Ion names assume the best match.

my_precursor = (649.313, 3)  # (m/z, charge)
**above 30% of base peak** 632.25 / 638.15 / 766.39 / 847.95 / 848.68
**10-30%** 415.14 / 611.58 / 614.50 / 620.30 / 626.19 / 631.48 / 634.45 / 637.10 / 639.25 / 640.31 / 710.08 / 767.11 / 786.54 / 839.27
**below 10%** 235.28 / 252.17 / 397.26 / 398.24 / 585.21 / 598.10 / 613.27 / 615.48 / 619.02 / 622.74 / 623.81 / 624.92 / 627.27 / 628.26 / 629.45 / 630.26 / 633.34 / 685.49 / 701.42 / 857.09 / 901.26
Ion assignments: 685.49 y6; 786.54 y7 +T; 623.81 y11 2+; 710.08 y13 2+ +TA; 766.39 y14 2+ +I; 847.95 y15 2+ +Y; 611.58 y16 3+ +H; 252.17 b2 +NH; 415.14 b3 +Y; 629.45 b5 +IT; 631.48 b11 2+; 857.09 b15 2+; 235.28 b2-NH3; 397.26 b3-H2O
Best match: NHYITASNMQTSHQVSK
Assignment confidence: secure, 99%
Other candidates: n/a
Molecular formula: C81H128N26O28S; Share of listed intensity explained: 37%; Cleavages seen: 9 of 16; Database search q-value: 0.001; From protein: Fatty acyl-CoA synthetase and RNA processing-associated kinase 1 (FRK1, Q03002); Position in protein: 785-801; Organism: Saccharomyces cerevisiae; Neutral mass: 1944.917 Da; Order not shown by the fragments: S7-Q10, S12-V15, S16-K17

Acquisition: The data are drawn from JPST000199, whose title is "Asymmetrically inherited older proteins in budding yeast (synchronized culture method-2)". Species of origin: Saccharomyces cerevisiae. Virgin G1 cells cell-surface biotinylated, one synchronized cycle with stable-isotope amino acid labelling of new proteins; mothers and daughters separated; proteins fractionated (24 fractions) and analysed by LC-MS/MS on LTQ Orbitrap. The sample: run type: fraction series; material: daughter cells; time: one synchronized cell cycle from virgin G1 cells; fraction: 21. Proteins were proteolysed with trypsin. Acquired on LTQ Orbitrap. Fragments were measured at unit resolution, so match them within 0.5 m/z.